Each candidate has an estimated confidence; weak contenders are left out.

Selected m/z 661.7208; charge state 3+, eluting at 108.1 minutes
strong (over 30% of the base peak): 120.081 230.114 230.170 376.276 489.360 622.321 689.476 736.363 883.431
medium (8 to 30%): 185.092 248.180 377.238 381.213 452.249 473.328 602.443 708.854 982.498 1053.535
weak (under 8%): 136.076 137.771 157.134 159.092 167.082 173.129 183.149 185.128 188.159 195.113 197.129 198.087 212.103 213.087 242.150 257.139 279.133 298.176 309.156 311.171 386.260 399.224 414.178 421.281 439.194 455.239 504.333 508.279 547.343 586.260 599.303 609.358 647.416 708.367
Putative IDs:
1. (+42.01)-AALTAEHFVALQSLLK(+229.16) - confident, 99%
Mods: acetylation on the N-terminus and a TMT 6/10/11-plex tag on K16
Elemental formula: C89[13C]4H152N21[15N]O25
Calculated mass: 1982.1404 Da
Precursor mass error: +0.1 ppm
Share of listed intensity explained: 66%
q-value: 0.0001
From protein: COMM domain-containing protein 9 (Commd9, Q8K2Q0)
Organism: Mus musculus
Fragment ions: 120.081 = immonium F, 157.134 = int AL-28, 167.082 = b_2-18, 185.092 = b_2, 185.128 = int AL, 230.170 = intact tag, 242.150 = int LQ, 298.176 = b_3, 376.276 = y_1, 381.213 = b_4-18, 399.224 = b_4, 414.178 = int EHF, 439.194 = int TAEH, 452.249 = b_5-18, 455.239 = int HFVA, 489.360 = y_2, 599.303 = b_6, 602.443 = y_3, 689.476 = y_4, 708.367 = a_7, 736.363 = b_7, 883.431 = b_8, 982.498 = b_9, 1053.535 = b_10

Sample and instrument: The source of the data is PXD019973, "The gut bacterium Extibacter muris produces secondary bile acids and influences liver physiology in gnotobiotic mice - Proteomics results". organism=Mus musculus. Sample conditions: material: liver. Proteins were digested with trypsin. Mass spectrometer used: Q Exactive HF.